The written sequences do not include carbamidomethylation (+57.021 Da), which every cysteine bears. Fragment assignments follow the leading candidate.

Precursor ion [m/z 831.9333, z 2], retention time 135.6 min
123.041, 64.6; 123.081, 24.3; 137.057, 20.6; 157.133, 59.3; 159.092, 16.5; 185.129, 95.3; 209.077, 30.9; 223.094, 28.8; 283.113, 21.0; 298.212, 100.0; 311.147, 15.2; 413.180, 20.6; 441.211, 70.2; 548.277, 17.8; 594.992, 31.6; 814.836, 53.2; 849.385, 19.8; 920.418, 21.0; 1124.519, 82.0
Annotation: 548.28 y4, 849.39 y6, 920.42 y7, 1124.52 y9, 185.13 b2, 298.21 b3, 157.13 a2, 159.09 imm W
Leading candidate: AILLQGFAWDSWQK
Est. probability: 0.90
Modifications: none
Molecular formula: C80H115N19O20
Theoretical neutral mass: 1661.8566 Da
Mass error: -2.7 ppm
Share of listed intensity explained: 52%
Cleavages seen: 6 of 13
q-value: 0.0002
From protein: Alpha-amylase (CHLRE_08g384750v5, A0A2K3DIB0)
Position in protein: 93-106
Protein's organism: Chlamydomonas reinhardtii
Measured neutral mass: 1661.852 Da

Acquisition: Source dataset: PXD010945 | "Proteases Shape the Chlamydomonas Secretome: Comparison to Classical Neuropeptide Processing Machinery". The origin of the sample is Chlamydomonas reinhardtii. The sample: material: soluble secretome of mating gametes; extract: SDS-PAGE gel slice, tryptic digest. The peptides come from proteins digested with trypsin. Instrument | Orbitrap Fusion.